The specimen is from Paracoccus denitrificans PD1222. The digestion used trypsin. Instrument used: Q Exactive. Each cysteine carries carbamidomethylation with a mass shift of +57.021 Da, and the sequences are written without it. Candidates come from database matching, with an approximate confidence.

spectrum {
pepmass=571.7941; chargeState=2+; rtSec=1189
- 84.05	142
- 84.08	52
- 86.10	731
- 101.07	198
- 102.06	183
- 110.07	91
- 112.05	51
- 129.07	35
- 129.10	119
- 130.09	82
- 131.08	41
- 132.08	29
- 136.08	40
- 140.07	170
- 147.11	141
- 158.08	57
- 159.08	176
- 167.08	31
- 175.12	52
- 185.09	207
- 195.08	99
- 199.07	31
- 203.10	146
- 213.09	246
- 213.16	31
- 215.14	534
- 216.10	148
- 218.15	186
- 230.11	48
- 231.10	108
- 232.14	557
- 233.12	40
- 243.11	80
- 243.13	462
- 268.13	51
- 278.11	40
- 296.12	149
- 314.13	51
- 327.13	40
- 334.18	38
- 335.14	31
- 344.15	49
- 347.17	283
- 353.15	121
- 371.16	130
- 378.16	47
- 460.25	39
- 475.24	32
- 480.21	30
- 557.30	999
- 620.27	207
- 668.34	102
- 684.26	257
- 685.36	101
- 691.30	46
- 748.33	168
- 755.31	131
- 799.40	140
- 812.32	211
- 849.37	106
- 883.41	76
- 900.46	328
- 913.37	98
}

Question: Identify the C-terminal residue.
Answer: Arginine, symbol R.

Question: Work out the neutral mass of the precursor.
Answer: 1141.574 Da, from (m/z − 1.00728) × 2.

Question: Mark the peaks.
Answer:
175.12,y1 +R
232.14,y2 +G
347.17,y3 +D
460.25,y4 +I
557.30,y5 +P
685.36,y6 +Q
799.40,y7 +N
900.46,y8 +T
243.13,b2 +LE
668.34,y6-NH3
334.18,y6-H2O++
215.14,a2
203.10,internal-ET-CO
213.09,internal-ET-H2O
216.10,internal-TN
231.10,internal-ET
243.11,internal-NQ
84.05,E-H2O immonium
86.10,L/I immonium
101.07,Q immonium
102.06,E immonium

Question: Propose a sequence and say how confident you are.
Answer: LETNQPIDGR
Confidence: 0.99